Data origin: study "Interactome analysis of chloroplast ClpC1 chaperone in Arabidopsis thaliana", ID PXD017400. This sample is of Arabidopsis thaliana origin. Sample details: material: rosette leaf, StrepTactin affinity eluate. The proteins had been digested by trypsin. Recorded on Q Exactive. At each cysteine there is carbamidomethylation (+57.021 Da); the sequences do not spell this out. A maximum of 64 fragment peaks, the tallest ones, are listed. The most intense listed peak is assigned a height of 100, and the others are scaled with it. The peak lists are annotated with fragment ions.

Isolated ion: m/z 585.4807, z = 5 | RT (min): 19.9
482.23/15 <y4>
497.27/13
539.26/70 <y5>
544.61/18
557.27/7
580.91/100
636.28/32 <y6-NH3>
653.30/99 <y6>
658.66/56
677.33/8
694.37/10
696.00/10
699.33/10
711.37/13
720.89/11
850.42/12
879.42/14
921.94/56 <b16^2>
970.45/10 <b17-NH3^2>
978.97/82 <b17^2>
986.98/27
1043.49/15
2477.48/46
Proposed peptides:
- LSWGRSPNKQWRSDSGNQWNGGYSR [tentative]
Neutral mass: 2922.367 Da